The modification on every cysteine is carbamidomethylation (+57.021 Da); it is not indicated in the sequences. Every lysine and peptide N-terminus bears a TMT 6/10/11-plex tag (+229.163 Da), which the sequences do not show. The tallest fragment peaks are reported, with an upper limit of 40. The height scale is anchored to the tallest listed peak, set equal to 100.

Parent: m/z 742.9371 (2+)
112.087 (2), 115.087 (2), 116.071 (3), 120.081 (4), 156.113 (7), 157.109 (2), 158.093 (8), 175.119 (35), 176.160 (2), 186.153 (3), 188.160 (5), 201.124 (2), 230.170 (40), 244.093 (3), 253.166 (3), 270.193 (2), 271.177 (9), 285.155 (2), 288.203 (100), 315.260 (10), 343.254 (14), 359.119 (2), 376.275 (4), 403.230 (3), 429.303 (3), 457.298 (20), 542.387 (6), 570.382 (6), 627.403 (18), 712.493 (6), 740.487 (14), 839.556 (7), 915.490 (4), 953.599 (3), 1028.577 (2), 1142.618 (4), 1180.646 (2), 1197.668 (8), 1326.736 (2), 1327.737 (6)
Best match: LNLGLVNEDIR
ID confidence: 99%
Chemical formula: C62[13C]4H114N17[15N]O20
Error: +2.4 ppm
Share of listed intensity explained: 89%
Bonds covered: 10 of 10
Source protein: Guanine nucleotide exchange protein SMCR8 (Smcr8, Q3UMB5)
Taxon: Mus musculus
Neutral mass: 1483.860 Da
Fragment annotation: 112.087: imm R-NH3 | 157.109: y1-H2O | 158.093: y1-NH3 | 175.119: y1 | 230.170: intact tag | 244.093: int NE | 270.193: y2-H2O | 271.177: y2-NH3 | 285.155: int NLG | 288.203: y2 | 315.260: a1 | 343.254: b1 | 359.119: int NED | 403.230: y3 | 429.303: a2 | 457.298: b2 | 542.387: a3 | 570.382: b3 | 627.403: b4 | 712.493: a5 | 740.487: b5 | 839.556: b6 | 915.490: y8 | 953.599: b7 | 1028.577: y9 | 1142.618: y10 | 1180.646: b9-NH3 | 1197.668: b9

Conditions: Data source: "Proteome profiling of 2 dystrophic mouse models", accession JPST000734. Material from Mus musculus was analysed. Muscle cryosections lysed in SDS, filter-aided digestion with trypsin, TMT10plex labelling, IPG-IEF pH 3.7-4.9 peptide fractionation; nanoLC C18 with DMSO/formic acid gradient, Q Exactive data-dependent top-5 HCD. Experimental condition: strain: C57BL/6 background; material: tibialis anterior muscle; health: mixed: healthy and Duchenne muscular dystrophy models; multiplexed genotypes: wild type, mdx, mdx52 (3 mice each); fraction: IEF fraction 42. Digestion: trypsin. Note that the data were acquired on Q Exactive with HCD fragmentation.